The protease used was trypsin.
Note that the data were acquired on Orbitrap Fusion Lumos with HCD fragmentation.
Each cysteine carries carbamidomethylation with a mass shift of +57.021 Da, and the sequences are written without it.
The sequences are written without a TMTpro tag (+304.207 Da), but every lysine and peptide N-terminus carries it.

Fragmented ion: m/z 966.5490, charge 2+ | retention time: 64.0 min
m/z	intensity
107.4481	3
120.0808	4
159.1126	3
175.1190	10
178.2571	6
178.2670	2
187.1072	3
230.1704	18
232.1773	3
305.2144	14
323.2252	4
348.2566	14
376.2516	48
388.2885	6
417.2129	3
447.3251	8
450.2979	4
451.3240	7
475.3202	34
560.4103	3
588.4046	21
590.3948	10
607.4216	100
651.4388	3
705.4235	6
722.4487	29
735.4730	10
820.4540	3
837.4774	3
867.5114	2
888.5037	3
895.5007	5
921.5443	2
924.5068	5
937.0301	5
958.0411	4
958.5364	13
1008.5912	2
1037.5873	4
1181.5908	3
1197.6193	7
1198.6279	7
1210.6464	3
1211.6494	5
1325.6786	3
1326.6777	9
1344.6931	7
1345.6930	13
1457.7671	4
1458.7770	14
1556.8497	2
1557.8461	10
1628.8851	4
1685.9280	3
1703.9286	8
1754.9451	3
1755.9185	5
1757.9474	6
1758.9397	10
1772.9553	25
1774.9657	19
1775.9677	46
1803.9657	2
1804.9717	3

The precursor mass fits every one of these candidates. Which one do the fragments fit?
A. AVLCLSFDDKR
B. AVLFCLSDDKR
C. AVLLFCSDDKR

Candidate B: AVLFCLSDDKR. The b and y ion matches total 13 for A, 18 for B and 15 for C.

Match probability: 0.99
Identified fragments:
* 607.4216 = y2
* 376.2516 = b1
* 475.3202 = b2
* 722.4487 = y3
* 588.4046 = b3
* 305.2144 = whole tag
* 348.2566 = a1
* 590.3948 = y2-NH3
* 175.1190 = y1
* 735.4730 = b4
* 1326.6777 = y8-H2O
* 447.3251 = a2
* 1198.6279 = y7 iso1
* 1344.6931 = y8
* 1197.6193 = y7
* 705.4235 = y3-NH3
* 924.5068 = y5
* 895.5007 = b5
* 1457.7671 = y9
* 958.0411 = precursor-NH3^2
* 1037.5873 = y6
* 120.0808 = imm. F
* 1325.6786 = b9
* 560.4103 = a3
* 820.4540 = y4-NH3
* 837.4774 = y4
* 1210.6464 = b8
* 1556.8497 = y10
* 867.5114 = a5
* 1008.5912 = b6